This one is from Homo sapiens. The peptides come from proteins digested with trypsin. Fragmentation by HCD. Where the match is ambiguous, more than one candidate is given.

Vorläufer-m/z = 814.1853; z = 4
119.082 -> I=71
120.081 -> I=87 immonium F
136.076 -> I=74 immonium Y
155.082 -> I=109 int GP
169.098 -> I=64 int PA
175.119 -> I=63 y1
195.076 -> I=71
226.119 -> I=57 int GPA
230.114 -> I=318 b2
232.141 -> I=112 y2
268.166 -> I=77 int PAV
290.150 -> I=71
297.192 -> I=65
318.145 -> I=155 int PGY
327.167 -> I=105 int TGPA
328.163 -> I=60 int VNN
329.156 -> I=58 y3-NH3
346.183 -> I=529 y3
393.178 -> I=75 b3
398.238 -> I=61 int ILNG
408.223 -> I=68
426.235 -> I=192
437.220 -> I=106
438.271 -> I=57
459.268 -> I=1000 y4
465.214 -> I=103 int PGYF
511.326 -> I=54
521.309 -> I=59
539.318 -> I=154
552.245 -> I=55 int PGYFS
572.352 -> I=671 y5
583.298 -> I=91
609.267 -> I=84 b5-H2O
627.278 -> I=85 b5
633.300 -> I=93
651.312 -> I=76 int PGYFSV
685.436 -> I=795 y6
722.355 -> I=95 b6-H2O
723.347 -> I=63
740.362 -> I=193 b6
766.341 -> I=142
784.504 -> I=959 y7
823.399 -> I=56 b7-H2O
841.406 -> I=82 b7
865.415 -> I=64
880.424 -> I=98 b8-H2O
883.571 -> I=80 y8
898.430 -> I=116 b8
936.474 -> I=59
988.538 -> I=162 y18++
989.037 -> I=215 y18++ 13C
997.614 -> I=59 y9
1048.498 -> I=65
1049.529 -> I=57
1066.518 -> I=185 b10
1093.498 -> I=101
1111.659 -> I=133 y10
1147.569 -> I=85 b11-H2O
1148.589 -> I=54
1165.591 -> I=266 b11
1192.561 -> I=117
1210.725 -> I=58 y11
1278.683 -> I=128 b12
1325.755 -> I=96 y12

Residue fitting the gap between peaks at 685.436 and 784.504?
The two peaks differ by 99.068; this matches valine (V), residue mass 99.068.

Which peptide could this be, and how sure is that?
- TQYSFITGPAVIPGYFSVDVNNVVLILNGR, probability 0.99

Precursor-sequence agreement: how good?
The calculated m/z comes out at 814.1869, for an error of -1.9 ppm.